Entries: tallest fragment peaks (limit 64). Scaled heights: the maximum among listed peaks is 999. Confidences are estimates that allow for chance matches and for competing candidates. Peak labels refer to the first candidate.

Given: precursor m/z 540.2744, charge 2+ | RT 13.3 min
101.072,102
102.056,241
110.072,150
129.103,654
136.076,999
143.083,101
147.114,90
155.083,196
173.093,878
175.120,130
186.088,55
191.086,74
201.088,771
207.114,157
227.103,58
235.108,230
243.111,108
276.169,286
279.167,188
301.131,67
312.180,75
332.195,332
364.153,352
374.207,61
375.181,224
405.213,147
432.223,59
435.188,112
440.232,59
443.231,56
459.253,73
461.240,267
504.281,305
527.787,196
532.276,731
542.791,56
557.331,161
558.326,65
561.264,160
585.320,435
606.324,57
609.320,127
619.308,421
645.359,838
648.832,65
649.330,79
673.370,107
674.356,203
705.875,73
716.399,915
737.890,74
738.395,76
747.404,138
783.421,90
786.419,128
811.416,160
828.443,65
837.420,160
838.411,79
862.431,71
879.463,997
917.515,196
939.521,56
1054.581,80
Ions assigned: y1 +K at 147.11; y3 +GQ at 332.20; y4 +E at 461.24; y5 +A at 532.28; y6 +L at 645.36; y7 +A at 716.40; y8 +Y at 879.46; y8^2 at 440.23; b2 +AE at 201.09; b3 +Y at 364.15; b4 +A at 435.19; b6 +LA at 619.31; y1-H2O at 129.10; y4-H2O at 443.23; y8-NH3 at 862.43; a2 at 173.09; internal-GQ at 186.09; internal-YA-CO at 207.11; internal-YA at 235.11; immonium Q at 101.07; immonium E at 102.06; immonium Y at 136.08
Top hit: AEYALAEGQK
How sure: near certain, 99%
Alternatives: none
Mods: none
Calculated mass: 1078.5295 Da
Matched intensity: 63%
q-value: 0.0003
From protein: Molecular chaperone Hsp20 (C3Y92_04350, A0A4P6HHB9)
Residues: 58-67
Neutral mass: 1078.534 Da
Probable second peptide in the scan: SMRPLPEKYHGLKDVETR/4 at m/z 539.79, with y1 at 175.12; y2 at 276.17; b3 at 375.18; y3 at 405.21; y4 at 504.28; b5 at 585.32; y6 at 747.40; b7 at 811.42; y8 at 917.52

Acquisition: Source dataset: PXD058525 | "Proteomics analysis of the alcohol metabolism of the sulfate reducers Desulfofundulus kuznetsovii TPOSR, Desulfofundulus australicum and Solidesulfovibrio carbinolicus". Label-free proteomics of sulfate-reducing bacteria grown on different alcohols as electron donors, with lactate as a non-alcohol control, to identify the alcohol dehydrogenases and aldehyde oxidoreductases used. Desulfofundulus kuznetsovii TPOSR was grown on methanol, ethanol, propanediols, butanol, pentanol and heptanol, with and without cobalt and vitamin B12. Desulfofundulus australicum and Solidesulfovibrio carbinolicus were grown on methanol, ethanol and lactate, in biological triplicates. Sample details: material: cells; genotype: wild type; treatment: electron donor: ethanol; dose: 20 mM; medium: sulfate basal medium with cobalt and vitamin B12; time: mid-exponential phase. The peptides come from proteins digested with trypsin. Measured on Orbitrap Exploris 480 (HCD).